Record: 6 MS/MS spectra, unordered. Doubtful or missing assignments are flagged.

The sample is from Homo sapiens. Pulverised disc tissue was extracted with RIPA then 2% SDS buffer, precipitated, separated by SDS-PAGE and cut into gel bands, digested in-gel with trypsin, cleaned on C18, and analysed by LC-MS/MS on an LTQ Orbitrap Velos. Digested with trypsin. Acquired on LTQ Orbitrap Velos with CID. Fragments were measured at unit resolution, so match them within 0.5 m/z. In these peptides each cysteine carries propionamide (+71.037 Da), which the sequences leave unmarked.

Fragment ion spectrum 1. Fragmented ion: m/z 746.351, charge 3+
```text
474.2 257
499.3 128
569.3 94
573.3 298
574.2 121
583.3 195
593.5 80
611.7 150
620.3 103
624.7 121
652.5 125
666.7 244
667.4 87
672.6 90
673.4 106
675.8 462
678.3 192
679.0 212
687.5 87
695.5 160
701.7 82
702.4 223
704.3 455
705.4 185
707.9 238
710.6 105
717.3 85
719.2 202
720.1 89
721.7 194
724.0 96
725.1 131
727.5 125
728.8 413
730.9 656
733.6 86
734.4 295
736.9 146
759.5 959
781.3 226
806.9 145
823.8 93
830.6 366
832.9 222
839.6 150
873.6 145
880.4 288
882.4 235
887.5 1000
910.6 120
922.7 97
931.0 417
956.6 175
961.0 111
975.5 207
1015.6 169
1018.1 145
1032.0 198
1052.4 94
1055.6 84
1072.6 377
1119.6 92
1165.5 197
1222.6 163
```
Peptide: DSCTM[+15.9949]RPSSLGQGAGEVWLR - almost certain
Peak identities: 474.2 (y3); 573.3 (y4); 702.4 (y5); 759.5 (y6); 830.6 (y7); 887.5 (y8); 1015.6 (y9); 1072.6 (y10); 593.5 (y11^2); 728.8 (y14^2); 806.9 (y15^2); 880.4 (y16^2); 931.0 (y17^2); 1018.1 (y18^2); 781.3 (b6); 1052.4 (b9); 1165.5 (b10); 583.3 (b10^2); 1222.6 (b11); 675.8 (b12^2); 704.3 (b13^2); 832.9 (b16^2); 882.4 (b17^2); 975.5 (b18^2); 1032.0 (b19^2); 695.5 (b13-H2O^2); 730.9 (b14-H2O^2); 873.6 (b17-H2O^2); 574.2 (y4 M+1)

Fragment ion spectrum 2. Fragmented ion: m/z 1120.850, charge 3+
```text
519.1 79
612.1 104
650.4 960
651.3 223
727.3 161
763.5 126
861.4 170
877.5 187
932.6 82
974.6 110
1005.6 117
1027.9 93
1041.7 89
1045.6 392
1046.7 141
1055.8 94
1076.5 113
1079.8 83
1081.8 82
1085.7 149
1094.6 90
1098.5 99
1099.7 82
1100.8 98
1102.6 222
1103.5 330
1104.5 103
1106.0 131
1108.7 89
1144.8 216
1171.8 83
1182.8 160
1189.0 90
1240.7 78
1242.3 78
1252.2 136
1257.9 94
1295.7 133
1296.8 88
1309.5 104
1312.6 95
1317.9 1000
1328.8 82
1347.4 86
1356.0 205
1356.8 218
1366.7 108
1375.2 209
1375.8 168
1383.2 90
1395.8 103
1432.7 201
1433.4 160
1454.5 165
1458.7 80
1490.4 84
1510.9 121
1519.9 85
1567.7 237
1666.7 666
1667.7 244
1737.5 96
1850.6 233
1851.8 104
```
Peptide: [-17.0265]-QPNCDDPETEEAALVAIDYINQNLPWGYK - almost certain
Peak identities: 650.4 (y5); 763.5 (y6); 877.5 (y7); 1005.6 (y8); 1317.9 (y23^2); 1375.2 (y24^2); 1432.7 (y25^2); 1519.9 (y26^2); 612.1 (b5); 727.3 (b6); 1312.6 (b11); 1454.5 (b13); 1567.7 (b14); 1666.7 (b15); 1242.3 (b22^2); 1102.6 (y9-NH3); 974.6 (b18-H2O^2); 1395.8 (y11 or b25-H2O^2); 1510.9 (y26-H2O^2 or y12); 651.3 (y5 M+1); 1667.7 (b15 M+1)

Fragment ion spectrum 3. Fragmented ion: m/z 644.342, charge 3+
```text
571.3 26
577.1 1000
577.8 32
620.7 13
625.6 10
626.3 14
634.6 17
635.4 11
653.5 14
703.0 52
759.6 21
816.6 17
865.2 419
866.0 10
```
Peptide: AMPNLVSLHLQHCQIR - highly likely
Peak identities: 703.0 (y11^2); 759.6 (y12^2); 865.2 (y14^2); 577.1 (y14^3)

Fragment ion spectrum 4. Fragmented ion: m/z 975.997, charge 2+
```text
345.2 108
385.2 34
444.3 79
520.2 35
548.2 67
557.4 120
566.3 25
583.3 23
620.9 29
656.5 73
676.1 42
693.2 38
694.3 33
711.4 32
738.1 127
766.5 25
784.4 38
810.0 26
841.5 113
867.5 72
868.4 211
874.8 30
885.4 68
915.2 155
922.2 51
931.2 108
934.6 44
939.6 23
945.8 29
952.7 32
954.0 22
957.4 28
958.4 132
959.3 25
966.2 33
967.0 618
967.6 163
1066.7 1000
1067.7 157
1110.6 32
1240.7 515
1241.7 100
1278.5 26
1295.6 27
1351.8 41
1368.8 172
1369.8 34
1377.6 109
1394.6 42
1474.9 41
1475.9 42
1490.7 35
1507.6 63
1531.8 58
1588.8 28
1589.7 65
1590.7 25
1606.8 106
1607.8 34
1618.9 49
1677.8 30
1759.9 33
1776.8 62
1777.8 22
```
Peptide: QGFSYQCPQGQVIVAVR - almost certain
Peak identities: 345.2 (y3); 444.3 (y4); 557.4 (y5); 656.5 (y6); 784.4 (y7); 841.5 (y8); 1066.7 (y10); 1240.7 (y11); 620.9 (y11^2); 1368.8 (y12); 1531.8 (y13); 1618.9 (y14); 810.0 (y14^2); 583.3 (b5); 711.4 (b6); 885.4 (b7); 1110.6 (b9); 1295.6 (b11); 1394.6 (b12); 1507.6 (b13); 1606.8 (b14); 1677.8 (b15); 1776.8 (b16); 1351.8 (y12-NH3); 566.3 (b5-NH3); 693.2 (b6-H2O); 867.5 (b7-H2O); 868.4 (b7-NH3); 1278.5 (b11-NH3); 1377.6 (b12-NH3); 1490.7 (b13-NH3); 1588.8 (b14-H2O); 1589.7 (b14-NH3); 1759.9 (b16-NH3); 967.0 (prec-H2O^2); 1067.7 (y10 M+1); 1241.7 (y11 M+1); 1369.8 (y12 M+1); 1590.7 (b14-NH3 M+1); 1607.8 (b14 M+1); 1777.8 (b16 M+1)

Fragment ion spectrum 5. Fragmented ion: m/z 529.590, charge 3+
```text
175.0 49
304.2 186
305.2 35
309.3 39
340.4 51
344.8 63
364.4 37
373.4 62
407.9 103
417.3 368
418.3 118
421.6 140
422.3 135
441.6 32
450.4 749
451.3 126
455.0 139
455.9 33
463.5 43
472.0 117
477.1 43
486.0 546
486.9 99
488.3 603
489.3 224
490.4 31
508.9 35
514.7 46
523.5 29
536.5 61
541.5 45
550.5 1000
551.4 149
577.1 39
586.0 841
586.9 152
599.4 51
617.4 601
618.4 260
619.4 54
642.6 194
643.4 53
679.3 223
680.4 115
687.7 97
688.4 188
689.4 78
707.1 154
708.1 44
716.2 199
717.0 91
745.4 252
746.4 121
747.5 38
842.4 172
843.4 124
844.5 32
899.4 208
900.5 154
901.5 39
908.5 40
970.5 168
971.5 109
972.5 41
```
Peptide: [+42.0106]-ENMAEEELLPLEK - highly likely
Peak identities: 421.6 (y7^2); 486.0 (y8^2); 550.5 (y9^2); 586.0 (y10^2); 417.3 (b3); 488.3 (b4); 617.4 (b5); 541.5 (y9-H2O^2); 642.6 (y11-H2O^2); 970.5 (b8-H2O); 418.3 (b3 M+1); 489.3 (b4 M+1); 618.4 (b5 M+1); 971.5 (b8-H2O M+1)

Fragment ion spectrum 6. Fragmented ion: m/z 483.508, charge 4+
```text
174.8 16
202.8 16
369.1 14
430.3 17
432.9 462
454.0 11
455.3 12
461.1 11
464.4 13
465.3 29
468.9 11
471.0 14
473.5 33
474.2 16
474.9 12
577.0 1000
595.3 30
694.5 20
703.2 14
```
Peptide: AMPNLVSLHLQHCQIR - about even
Peak identities: 577.0 (y14^3); 473.5 (b9-H2O^2)